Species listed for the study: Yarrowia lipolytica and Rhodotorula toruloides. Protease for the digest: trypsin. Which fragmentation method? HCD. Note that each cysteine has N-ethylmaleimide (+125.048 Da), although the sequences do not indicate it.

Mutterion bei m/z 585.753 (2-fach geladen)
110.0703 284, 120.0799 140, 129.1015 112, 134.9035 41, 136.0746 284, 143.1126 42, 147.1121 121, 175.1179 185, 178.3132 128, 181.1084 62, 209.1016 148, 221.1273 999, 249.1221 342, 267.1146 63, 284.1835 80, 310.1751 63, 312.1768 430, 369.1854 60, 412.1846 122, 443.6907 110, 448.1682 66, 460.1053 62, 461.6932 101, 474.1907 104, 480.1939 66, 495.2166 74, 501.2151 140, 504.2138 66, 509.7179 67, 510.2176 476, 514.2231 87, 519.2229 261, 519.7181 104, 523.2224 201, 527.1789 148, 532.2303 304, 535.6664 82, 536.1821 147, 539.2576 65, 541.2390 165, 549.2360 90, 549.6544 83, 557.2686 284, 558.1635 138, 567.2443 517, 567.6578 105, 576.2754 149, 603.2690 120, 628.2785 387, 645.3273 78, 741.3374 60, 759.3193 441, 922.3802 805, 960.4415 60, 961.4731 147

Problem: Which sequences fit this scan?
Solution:
* TFYMSNDHR [99%]

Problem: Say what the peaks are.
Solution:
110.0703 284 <Imm-H>, 120.0799 140 <Imm-F>, 129.1015 112 <?>, 134.9035 41 <?>, 136.0746 284 <Imm-Y>, 143.1126 42 <?>, 147.1121 121 <?>, 175.1179 185 <y1>, 178.3132 128 <?>, 181.1084 62 <?>, 209.1016 148 <?>, 221.1273 999 <a2>, 249.1221 342 <b2>, 267.1146 63 <?>, 284.1835 80 <?>, 310.1751 63 <?>, 312.1768 430 <y2>, 369.1854 60 <?>, 412.1846 122 <b3>, 443.6907 110 <?>, 448.1682 66 <?>, 460.1053 62 <?>, 461.6932 101 <y7^2>, 474.1907 104 <?>, 480.1939 66 <?>, 495.2166 74 <?>, 501.2151 140 <?>, 504.2138 66 <?>, 509.7179 67 <?>, 510.2176 476 <?>, 514.2231 87 <?>, 519.2229 261 <?>, 519.7181 104 <?>, 523.2224 201 <?>, 527.1789 148 <?>, 532.2303 304 <?>, 535.6664 82 <?>, 536.1821 147 <?>, 539.2576 65 <?>, 541.2390 165 <?>, 549.2360 90 <?>, 549.6544 83 <?>, 557.2686 284 <?>, 558.1635 138 <?>, 567.2443 517 <?>, 567.6578 105 <?>, 576.2754 149 <?>, 603.2690 120 <?>, 628.2785 387 <y5>, 645.3273 78 <?>, 741.3374 60 <?>, 759.3193 441 <y6>, 922.3802 805 <y7>, 960.4415 60 <?>, 961.4731 147 <?>